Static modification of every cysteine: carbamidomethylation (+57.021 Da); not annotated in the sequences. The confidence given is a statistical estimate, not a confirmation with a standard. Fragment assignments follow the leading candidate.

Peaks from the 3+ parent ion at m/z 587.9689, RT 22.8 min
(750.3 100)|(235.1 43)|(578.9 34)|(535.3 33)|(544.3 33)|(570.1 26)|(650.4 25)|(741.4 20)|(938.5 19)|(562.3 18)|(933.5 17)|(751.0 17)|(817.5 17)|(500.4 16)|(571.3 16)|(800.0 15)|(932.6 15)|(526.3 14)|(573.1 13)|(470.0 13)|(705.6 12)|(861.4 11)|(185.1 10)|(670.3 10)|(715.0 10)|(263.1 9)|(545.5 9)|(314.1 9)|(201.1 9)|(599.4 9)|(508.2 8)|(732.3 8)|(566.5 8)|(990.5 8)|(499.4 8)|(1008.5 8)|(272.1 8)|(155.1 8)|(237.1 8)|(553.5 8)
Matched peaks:
155.1	y_1+ +K[Label:13C(6)15N(2)]
650.4	y_10++
715.0	y_11++ +E
750.3	y_12++ +A
800.0	y_13++ +V
263.1	b_2+ +YV
741.4	y_12-H2O++
235.1	a_2+
ID: YVAEIEK[Label:13C(6)15N(2)]EK[Label:13C(6)15N(2)]EENEK[Label:13C(6)15N(2)] (99%)
Calculated monoisotopic mass: 1760.8895 Da
Matched intensity: 34%
Cleavages seen: 5 of 13
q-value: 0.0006
Protein: Proteasome subunit alpha type-7 (PSMA7, O14818)
Taxon: Homo sapiens
Neutral mass: 1760.885 Da

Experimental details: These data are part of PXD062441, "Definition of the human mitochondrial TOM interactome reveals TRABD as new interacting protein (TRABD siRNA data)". The sample was sourced from Homo sapiens. Digestion of the proteins employed trypsin. The peptide ions were fragmented by HCD; the mass spectrometer was Orbitrap Ascend. Fragment tolerance: 0.5 m/z.